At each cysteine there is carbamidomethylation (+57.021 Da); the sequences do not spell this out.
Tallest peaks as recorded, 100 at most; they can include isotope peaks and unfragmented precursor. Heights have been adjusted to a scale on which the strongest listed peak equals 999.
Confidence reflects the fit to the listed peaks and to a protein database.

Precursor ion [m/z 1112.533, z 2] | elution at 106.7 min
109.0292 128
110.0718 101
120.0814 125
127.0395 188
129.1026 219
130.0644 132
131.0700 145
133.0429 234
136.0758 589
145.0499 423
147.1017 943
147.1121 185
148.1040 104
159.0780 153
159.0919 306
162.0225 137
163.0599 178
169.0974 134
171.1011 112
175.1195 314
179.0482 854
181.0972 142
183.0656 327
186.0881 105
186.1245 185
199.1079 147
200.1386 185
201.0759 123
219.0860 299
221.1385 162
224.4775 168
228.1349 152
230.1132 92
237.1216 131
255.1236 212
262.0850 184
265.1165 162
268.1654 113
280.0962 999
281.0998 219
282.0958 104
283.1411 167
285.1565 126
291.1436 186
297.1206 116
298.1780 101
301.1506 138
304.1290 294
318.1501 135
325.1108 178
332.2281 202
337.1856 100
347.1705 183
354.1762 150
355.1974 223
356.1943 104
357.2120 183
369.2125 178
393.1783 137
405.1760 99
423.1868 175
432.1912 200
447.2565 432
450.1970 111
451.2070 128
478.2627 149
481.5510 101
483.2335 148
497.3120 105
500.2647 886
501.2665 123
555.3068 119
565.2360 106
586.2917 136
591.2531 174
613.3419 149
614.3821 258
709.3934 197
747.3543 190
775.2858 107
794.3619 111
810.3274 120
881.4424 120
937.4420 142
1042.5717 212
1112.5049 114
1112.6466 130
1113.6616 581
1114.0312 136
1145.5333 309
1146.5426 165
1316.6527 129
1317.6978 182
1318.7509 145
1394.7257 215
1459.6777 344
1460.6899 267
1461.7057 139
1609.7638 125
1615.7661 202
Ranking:
* GTYTWGVSGAVYTGDYVN[Deamidated]GKK [0.99]
PTMs: deamidation on N18 | Chemical formula: C101H146N24O33 | Share of listed intensity explained: 24% | Cleavages seen: 10 of 20 | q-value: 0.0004 | Taxon: Chlamydomonas reinhardtii | Neutral mass: 2223.051 Da
Fragment matches: y(1)-H2O = 129.1026, Imm-Y = 136.0758, y(1) = 147.1121, b(2) = 159.0780, Imm-W = 159.0919, internal-GAV = 228.1349, internal-N[Deamidated]GK = 301.1506, b(3)-H2O = 304.1290, y(3) = 332.2281, b(4)-H2O = 405.1760, b(4) = 423.1868, y(4) = 447.2565, b(5)-H2O = 591.2531, y(6) = 709.3934, b(7)-H2O = 747.3543, y(8) = 881.4424, y(10) = 1145.5333, y(10) iso1 = 1146.5426, y(14) = 1459.6777, y(14) iso1 = 1460.6899, y(14) iso2 = 1461.7057, y(16) = 1615.7661

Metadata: Species: Chlamydomonas reinhardtii. The sample: strain: 21gr (CC-1690, mt+); genotype: wild type; material: cilia. The proteins had been digested by trypsin. The spectra come from Q Exactive HF, and fragmentation was by HCD.